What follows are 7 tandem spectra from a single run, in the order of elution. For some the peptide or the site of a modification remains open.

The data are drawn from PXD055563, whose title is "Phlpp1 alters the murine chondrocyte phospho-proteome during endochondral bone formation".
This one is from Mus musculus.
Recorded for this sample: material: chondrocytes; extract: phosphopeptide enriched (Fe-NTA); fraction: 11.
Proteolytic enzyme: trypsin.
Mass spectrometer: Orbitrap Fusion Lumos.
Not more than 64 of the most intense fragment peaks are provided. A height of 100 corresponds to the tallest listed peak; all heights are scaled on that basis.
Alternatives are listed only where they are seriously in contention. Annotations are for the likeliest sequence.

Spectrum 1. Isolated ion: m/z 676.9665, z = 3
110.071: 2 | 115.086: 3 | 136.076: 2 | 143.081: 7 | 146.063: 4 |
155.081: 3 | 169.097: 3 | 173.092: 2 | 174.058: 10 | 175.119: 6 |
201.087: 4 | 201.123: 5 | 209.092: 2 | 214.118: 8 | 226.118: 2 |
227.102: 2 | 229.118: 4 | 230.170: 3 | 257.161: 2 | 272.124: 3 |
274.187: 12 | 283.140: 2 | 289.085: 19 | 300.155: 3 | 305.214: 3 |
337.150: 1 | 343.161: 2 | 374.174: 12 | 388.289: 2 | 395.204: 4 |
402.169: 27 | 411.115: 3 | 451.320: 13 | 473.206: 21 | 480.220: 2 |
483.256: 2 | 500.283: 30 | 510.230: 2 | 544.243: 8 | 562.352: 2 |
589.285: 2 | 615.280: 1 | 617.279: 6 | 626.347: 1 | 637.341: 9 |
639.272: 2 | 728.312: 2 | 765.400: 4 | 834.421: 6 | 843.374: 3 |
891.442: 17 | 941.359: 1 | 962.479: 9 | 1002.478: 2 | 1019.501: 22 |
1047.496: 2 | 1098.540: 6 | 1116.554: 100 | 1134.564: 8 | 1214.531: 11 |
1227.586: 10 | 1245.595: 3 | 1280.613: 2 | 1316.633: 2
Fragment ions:
y1 +R: 175.119
y2 +V: 274.187
y4 +PE: 500.283
y5 +H: 637.341
y6 +Q: 765.400
y11: 1214.531
b1 +(ac)-M: 174.058
b2 +D: 289.085
b3 +L: 402.169
b4 +A: 473.206
b5 +A: 544.243
b6 +A: 615.280
y2-NH3: 257.161
y4-NH3: 483.256
y7-H3PO4: 834.421
y8-H3PO4: 891.442
y9-H3PO4: 962.479
y10-H3PO4: 1019.501
y11-H3PO4: 1116.554
y12-H3PO4: 1245.595
y13-H3PO4: 1316.633
a1: 146.063
a3: 374.174
int. AA-CO: 115.086
int. AA: 143.081
int. PG: 155.081
int. AE-CO: 173.092
int. AE: 201.087
int. DL-CO: 201.123
int. EP-H2O: 209.092
int. AAA: 214.118
int. PGA: 226.118
int. EP: 227.102
int. DL: 229.118
int. AAE: 272.124
int. PGAG: 283.140
int. DLA: 300.155
int. AAAE: 343.161
Imm-H: 110.071
Call: (ac)-MDLAAAAEPGAGS(ph)QHPEVR
Assignment confidence: 99%
PTMs: acetylation on the N-terminus and phosphorylation on S13
Calculated monoisotopic mass: 2027.8772 Da
Share of listed intensity explained: 82%
Cleavages seen: 12 of 18
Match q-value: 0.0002
Observed mass: 2027.878 Da

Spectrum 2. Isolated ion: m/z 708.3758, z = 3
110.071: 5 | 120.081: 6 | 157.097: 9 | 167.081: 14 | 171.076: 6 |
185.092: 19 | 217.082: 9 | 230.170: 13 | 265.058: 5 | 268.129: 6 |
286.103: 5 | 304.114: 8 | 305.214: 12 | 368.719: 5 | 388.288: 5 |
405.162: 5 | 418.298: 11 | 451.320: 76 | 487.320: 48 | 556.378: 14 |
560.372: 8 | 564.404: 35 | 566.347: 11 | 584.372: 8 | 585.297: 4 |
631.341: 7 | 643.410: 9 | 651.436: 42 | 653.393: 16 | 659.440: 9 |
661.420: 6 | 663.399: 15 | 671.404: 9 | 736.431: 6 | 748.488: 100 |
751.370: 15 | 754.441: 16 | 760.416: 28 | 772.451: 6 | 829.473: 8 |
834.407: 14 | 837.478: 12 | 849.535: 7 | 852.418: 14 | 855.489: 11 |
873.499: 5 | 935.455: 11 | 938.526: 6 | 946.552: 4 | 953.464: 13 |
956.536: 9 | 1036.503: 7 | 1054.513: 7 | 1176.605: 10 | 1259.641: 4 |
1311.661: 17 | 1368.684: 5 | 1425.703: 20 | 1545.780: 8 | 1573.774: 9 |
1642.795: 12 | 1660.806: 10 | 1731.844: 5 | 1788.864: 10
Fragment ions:
y1 +K(tmtpro): 451.320
y2 +L: 564.404
y3 +S: 651.436
y4 +P: 748.488
y5 +T: 849.535
b1 +(tmtpro)-L: 418.298
b2 +S(ph): 585.297
y6-H2O: 946.552
b2-H3PO4: 487.320
b3-H3PO4: 584.372
b4-H3PO4: 671.404
b4-H2O: 751.370
b5-H3PO4: 772.451
b5-H2O: 852.418
b6-H3PO4: 873.499
b6-H2O: 953.464
b7-H2O: 1054.513
b9-H3PO4: 1176.605
int. PS-CO: 157.097
int. PS-H2O: 167.081
int. PS: 185.092
int. DT: 217.082
int. S(ph)P: 265.058
int. TSD-H2O: 286.103
int. TSD: 304.114
int. TTSD: 405.162
tag ion: 305.214
Call: (tmtpro)-LS(ph)PSTTTSDTPSLK(tmtpro)
Assignment confidence: 99%
PTMs: a TMTpro tag on the N-terminus, phosphorylation on S2 and a TMTpro tag on K14
Calculated monoisotopic mass: 2122.1056 Da
Share of listed intensity explained: 58%
Cleavages seen: 7 of 13
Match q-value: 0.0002
Observed mass: 2122.106 Da

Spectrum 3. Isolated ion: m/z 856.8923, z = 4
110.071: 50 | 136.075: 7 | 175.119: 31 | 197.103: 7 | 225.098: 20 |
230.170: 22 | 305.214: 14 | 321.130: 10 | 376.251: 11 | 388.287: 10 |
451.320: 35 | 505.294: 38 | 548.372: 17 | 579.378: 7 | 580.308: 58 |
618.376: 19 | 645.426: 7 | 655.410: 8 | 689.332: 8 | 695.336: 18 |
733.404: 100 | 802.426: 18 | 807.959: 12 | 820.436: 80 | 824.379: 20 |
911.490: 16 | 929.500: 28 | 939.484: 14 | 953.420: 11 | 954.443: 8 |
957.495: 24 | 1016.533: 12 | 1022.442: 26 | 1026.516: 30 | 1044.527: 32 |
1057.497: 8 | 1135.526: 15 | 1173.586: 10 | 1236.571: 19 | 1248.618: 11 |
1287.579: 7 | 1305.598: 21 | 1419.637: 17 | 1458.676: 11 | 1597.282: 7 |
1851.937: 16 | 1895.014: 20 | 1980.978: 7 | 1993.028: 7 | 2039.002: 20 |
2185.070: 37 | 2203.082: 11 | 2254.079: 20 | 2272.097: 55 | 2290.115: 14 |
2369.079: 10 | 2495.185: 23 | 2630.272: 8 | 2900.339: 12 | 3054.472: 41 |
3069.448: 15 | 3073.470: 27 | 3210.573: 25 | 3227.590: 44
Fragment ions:
y1 +R: 175.119
y4 +YIE: 580.308
y5 +D: 695.336
y6 +E: 824.379
y7 +E: 953.420
b1 +(tmtpro)-A: 376.251
b2 +E: 505.294
b3 +I: 618.376
b4 +D: 733.404
b5 +S: 820.436
b6 +H: 957.495
b7 +S: 1044.527
b9 +FG: 1248.618
b10^2 +E: 689.332
b16^2: 1236.571
y8-H3PO4: 1022.442
y9-H3PO4: 1135.526
b5-H2O: 802.426
b6-H2O: 939.484
b7-H2O: 1026.516
b8-H2O: 1173.586
b13-H3PO4: 1993.028
a6: 929.500
a7: 1016.533
int. SH-CO: 197.103
int. SH: 225.098
Imm-H: 110.071
Imm-Y: 136.075
tag ion: 305.214
Call: (tmtpro)-AEIDSHSFGEK(tmtpro)NS(ph)TLS(ph)EEDYIER
Assignment confidence: 70%
Other possibilities: (tmtpro)-AEIDSHSFGEK(tmtpro)NST(ph)LS(ph)EEDYIER, 25%
The peaks do not settle the modification site.
Observed mass: 3423.540 Da

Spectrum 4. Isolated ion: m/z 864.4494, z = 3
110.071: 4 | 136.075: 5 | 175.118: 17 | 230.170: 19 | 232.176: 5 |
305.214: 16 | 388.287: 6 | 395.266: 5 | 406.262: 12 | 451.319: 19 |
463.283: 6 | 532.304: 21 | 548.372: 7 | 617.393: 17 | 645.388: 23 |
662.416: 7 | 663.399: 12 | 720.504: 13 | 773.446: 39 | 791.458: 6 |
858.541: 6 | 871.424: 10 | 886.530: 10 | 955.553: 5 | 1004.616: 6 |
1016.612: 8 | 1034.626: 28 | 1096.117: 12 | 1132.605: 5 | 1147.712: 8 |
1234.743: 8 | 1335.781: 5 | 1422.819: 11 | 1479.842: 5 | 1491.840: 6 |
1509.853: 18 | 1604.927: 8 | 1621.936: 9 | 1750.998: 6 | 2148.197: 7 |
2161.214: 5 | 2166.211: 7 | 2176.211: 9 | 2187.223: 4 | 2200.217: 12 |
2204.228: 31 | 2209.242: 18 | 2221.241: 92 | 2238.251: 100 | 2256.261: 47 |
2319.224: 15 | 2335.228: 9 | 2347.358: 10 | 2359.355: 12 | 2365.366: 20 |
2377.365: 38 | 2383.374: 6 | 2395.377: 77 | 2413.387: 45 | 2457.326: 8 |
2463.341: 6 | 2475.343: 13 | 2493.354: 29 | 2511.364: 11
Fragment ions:
y1 +R: 175.118
y3 +LK(tmtpro): 720.504
y7: 1132.605
b1 +(tmtpro)-T: 406.262
b2 +G: 463.283
b5 +S(ph)LQ: 871.424
y4-H3PO4^2: 395.266
y7-H3PO4: 1034.626
y8-H3PO4: 1147.712
y9-H3PO4: 1234.743
y10-H3PO4: 1335.781
y11-H3PO4: 1422.819
y12-H3PO4: 1509.853
y14-H3PO4: 1750.998
b3-H3PO4: 532.304
b4-H3PO4: 645.388
b5-H3PO4: 773.446
b6-H3PO4: 886.530
b17-H3PO4: 2319.224
tag ion: 305.214
Call: (tmtpro)-TGS(ph)LQLSSTSIGTSS(ph)LK(tmtpro)R
Assignment confidence: 85%
Other possibilities: (tmtpro)-TGS(ph)LQLSSTSIGTS(ph)SLK(tmtpro)R, 10%
The peaks do not settle the modification site.
PTMs: a TMTpro tag on the N-terminus, phosphorylation on S3, phosphorylation on S15 and a TMTpro tag on K17
Calculated monoisotopic mass: 2590.3266 Da
Share of listed intensity explained: 26%
Cleavages seen: 6 of 17
Observed mass: 2590.326 Da

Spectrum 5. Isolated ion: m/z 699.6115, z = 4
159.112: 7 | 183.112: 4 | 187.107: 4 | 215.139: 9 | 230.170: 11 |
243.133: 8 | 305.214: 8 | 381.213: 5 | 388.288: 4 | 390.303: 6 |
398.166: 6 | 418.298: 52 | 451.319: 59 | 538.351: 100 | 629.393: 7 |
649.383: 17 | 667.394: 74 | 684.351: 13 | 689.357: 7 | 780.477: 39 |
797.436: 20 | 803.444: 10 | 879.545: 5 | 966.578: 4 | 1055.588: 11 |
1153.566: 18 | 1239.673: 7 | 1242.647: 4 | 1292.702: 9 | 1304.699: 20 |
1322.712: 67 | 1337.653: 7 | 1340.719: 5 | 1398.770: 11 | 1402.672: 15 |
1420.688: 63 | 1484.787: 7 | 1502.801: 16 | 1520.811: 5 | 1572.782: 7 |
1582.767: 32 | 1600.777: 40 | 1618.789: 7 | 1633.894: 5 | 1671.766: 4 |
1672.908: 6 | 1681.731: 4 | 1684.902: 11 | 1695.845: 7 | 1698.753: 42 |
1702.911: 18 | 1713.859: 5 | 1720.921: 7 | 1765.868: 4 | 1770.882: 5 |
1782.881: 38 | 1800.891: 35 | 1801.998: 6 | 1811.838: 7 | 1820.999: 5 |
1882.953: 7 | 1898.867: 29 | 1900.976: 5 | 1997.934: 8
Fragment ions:
y1 +K(tmtpro): 451.319
y2 +S: 538.351
y3 +E: 667.394
y4 +L: 780.477
y5 +V: 879.545
y6 +S: 966.578
b1 +(tmtpro)-L: 418.298
b3 +PN: 629.393
b7: 1153.566
b9 +PS: 1337.653
y3-H2O: 649.383
b7-H3PO4: 1055.588
b9-H3PO4: 1239.673
b10-H3PO4: 1420.688
b12-H3PO4: 1618.789
b12-H2O: 1698.753
b13-H2O: 1811.838
b14-H2O: 1898.867
b15-H2O: 1997.934
a1: 390.303
int. SV-CO: 159.112
int. SV: 187.107
int. TI: 215.139
int. LE: 243.133
tag ion: 305.214
Call: (tmtpro)-LPNNS(ph)SRPST(ph)PTISVLESK(tmtpro)
Assignment confidence: 65%
Other possibilities: (tmtpro)-LPNNSS(ph)RPST(ph)PTISVLESK(tmtpro), 20%; (tmtpro)-LPNNS(ph)SRPSTPT(ph)ISVLESK(tmtpro), 10%
The peaks do not settle the modification site.
Observed mass: 2794.417 Da

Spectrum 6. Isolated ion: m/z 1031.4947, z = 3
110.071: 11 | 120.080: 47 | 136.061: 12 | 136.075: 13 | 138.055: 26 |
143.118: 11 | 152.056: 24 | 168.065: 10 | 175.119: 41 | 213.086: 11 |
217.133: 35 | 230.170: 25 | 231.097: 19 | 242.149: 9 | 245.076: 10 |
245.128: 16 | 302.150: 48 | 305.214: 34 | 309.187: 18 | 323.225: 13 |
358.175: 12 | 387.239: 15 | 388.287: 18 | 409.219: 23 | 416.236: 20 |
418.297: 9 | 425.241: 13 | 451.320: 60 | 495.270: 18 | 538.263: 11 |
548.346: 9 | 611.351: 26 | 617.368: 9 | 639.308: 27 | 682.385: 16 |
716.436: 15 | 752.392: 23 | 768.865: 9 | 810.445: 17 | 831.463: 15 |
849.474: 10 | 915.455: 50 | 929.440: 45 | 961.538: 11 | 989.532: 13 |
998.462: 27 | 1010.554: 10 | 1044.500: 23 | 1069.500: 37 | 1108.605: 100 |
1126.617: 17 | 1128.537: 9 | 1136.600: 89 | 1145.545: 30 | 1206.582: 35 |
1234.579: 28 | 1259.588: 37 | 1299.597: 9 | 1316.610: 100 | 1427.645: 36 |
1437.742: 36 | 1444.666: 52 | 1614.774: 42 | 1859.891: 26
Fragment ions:
y1 +R: 175.119
y3 +FS: 409.219
y4 +E: 538.263
y5 +T: 639.308
y6 +L: 752.392
y7 +Y: 915.455
y8 +E: 1044.500
y9 +T: 1145.545
y10 +N: 1259.588
y11 +G: 1316.610
y12 +Q: 1444.666
y14 +GL: 1614.774
b2 +(tmtpro)-SR: 548.346
b3^2 +S(ph): 358.175
b5 +VD: 929.440
b8 +SAF: 1234.579
y12-NH3: 1427.645
b3-H3PO4: 617.368
b3-H3PO4^2: 309.187
b4-H3PO4: 716.436
b5-H3PO4: 831.463
b5-H3PO4^2: 416.236
b6-H2O: 998.462
b7-H3PO4: 989.532
b7-H2O: 1069.500
b7-H3PO4^2: 495.270
b8-H3PO4: 1136.600
b11-H3PO4: 1437.742
a8: 1206.582
int. TE-H2O: 213.086
int. FP-CO: 217.133
int. TE: 231.097
int. LQ: 242.149
int. FP: 245.128
int. PFG: 302.150
Imm-F: 120.080
Imm-Y: 136.075
tag ion: 305.214
Call: (tmtpro)-SRS(ph)VDSAFPFGLQGNTEYLTEFSR
Assignment confidence: 95%
PTMs: a TMTpro tag on the N-terminus and phosphorylation on S3
Calculated monoisotopic mass: 3091.4613 Da
Share of listed intensity explained: 69%
Cleavages seen: 16 of 23
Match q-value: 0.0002
Observed mass: 3091.462 Da

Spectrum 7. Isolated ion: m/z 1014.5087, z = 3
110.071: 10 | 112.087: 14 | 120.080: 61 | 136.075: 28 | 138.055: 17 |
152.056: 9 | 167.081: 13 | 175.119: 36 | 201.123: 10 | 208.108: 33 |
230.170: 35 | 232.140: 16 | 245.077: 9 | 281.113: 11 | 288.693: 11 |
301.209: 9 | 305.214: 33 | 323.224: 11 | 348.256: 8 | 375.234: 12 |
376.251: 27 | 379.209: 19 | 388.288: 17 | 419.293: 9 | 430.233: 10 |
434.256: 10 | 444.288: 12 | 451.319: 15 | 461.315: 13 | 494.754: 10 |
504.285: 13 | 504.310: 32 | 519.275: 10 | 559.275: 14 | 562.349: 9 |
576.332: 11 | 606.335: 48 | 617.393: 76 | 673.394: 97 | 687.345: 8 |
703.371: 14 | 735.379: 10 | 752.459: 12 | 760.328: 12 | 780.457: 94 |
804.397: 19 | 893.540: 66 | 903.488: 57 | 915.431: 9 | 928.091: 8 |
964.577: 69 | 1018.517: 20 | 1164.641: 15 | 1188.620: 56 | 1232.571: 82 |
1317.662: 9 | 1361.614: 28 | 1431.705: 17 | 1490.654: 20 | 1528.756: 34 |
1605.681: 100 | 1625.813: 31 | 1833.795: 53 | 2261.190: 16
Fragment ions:
y1 +R: 175.119
y3 +LS: 375.234
y6 +AQE: 703.371
y8 +SL: 903.488
y9 +D: 1018.517
y11 +GL: 1188.620
y12 +E: 1317.662
y13 +N: 1431.705
y14 +P: 1528.756
y15 +P: 1625.813
b1 +(tmtpro)-A: 376.251
b2 +Q: 504.310
b3 +L: 617.393
b4 +Y: 780.457
b5 +L: 893.540
b6 +A: 964.577
y15-H2O^2: 804.397
a1: 348.256
a4: 752.459
int. SL: 201.123
Imm-R-NH3: 112.087
Imm-Y: 136.075
tag ion: 305.214
Call: (tmtpro)-AQLYLAPTSS(ph)PPNEGLDSLAQELSR
Assignment confidence: 70%
Other possibilities: (tmtpro)-AQLYLAPTS(ph)SPPNEGLDSLAQELSR, 15%; (tmtpro)-AQLYLAPT(ph)SSPPNEGLDSLAQELSR, 10%
The peaks do not settle the modification site.
Observed mass: 3040.504 Da